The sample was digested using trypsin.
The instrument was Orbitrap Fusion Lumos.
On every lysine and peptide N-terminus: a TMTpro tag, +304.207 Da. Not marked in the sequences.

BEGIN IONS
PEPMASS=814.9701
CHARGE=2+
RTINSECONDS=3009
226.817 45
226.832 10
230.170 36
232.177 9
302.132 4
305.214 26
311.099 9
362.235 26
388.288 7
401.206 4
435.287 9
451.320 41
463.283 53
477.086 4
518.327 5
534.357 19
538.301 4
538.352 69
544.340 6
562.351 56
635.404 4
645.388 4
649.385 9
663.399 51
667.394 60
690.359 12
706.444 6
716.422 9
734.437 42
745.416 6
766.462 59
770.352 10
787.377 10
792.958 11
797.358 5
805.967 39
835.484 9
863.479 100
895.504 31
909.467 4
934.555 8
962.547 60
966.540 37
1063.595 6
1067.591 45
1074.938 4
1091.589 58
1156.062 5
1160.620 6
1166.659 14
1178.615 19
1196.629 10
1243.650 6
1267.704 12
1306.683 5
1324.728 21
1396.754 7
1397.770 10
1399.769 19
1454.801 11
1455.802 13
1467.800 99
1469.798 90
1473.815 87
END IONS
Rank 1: GTVTAEVESK (high)
Formula: C58[13C]14H123N13[15N]4O24 | Share of listed intensity explained: 64% | Bonds covered: 9 of 9 | Source protein: Major outer membrane protein (Bd0427, Q6MQN4) | Location: 181-190 | Taxon: Bdellovibrio bacteriovorus | Measured neutral mass: 1627.926 Da | Specificity: one end was not made by the enzyme | Residues the ladder does not order: none
Marked peaks:
int(TAE): 302.132
whole tag: 305.214
b1: 362.235
int(VTAE): 401.206
a2: 435.287
y1: 451.320
b2: 463.283
a3: 534.357
y2: 538.352
b3-H2O: 544.340
b3: 562.351
a4: 635.404
b4-H2O: 645.388
y3-H2O: 649.385
b4: 663.399
y3: 667.394
a5: 706.444
b5-H2O: 716.422
b5: 734.437
y4: 766.462
p-H2O^2: 805.967
a6: 835.484
b6: 863.479
y5: 895.504
a7: 934.555
b7: 962.547
y6: 966.540
a8: 1063.595
y7: 1067.591
b8: 1091.589
b9-H2O: 1160.620
y8: 1166.659
b9: 1178.615
y9: 1267.704